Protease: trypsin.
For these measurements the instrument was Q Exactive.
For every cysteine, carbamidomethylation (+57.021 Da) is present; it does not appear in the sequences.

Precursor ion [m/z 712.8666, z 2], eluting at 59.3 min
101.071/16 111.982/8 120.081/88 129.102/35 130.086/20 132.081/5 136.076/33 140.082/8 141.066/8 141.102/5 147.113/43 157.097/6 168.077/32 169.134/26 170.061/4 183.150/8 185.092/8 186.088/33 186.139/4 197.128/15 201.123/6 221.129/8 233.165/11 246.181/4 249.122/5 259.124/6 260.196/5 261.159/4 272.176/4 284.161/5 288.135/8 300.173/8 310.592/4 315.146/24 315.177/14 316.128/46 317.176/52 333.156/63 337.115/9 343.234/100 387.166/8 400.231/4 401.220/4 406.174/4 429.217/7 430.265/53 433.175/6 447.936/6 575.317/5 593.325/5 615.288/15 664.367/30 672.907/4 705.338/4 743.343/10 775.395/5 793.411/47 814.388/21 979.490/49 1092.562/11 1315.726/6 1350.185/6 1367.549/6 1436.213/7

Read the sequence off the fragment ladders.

With m/z 712.8666 and charge 2+, the precursor has a neutral mass of 1423.719 Da.

y ions: C-terminus first, starting mass water plus a proton (19.018):
y1 147.113: +128.095 = K
y2 246.181: +99.068 = V
y3 343.234: +97.053 = P
y4 430.265: +87.031 = S
y5 593.325: +163.060 = Y
y6 664.367: +71.042 = A
y7 793.411: +129.044 = E
y8 979.490: +186.079 = W
Gap between the last y ion and the whole peptide (MH+): 445.24 = a gap of unknown composition

b series, N-terminal end first, starting from the mass of a proton (1.007):
b2 186.088: +185.081 = maybe A + N, or G + Q; order not shown
b3 333.156: +147.068 = F

b 333.156 plus y 979.490 differs from the neutral mass plus two protons by 113.09 = L/I

These steps get as far as [gap 185.081]FLWEAYSPVK, leaving the gaps open. L is written for L/I.

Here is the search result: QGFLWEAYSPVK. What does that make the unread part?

185.081 Da is QG, whose residues add up to 185.080.
Calculated mass 1423.714 Da; observed 1423.719 Da.

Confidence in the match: confident, 99%
Peak identities: 147.113 [y(1)], 246.181 [y(2)], 343.234 [y(3)], 430.265 [y(4)], 593.325 [y(5)], 664.367 [y(6)], 793.411 [y(7)], 979.490 [y(8)], 186.088 [b(2)], 333.156 [b(3)], 129.102 [y(1)-H2O], 130.086 [y(1)-NH3], 575.317 [y(5)-H2O], 775.395 [y(7)-H2O], 168.077 [b(2)-H2O], 315.146 [b(3)-H2O], 316.128 [b(3)-NH3], 429.217 [b(4)-NH3], 615.288 [b(5)-NH3], 814.388 [b(7)-H2O], 101.071 [a(1)], 157.097 [internal-SP-CO], 169.134 [internal-PV-CO], 185.092 [internal-SP], 197.128 [internal-PV], 233.165 [internal-FL-CO], 261.159 [internal-FL], 272.176 [internal-LW-CO], 284.161 [internal-SPV], 300.173 [internal-LW], 387.166 [internal-WEA], 120.081 [F immonium], 136.076 [Y immonium]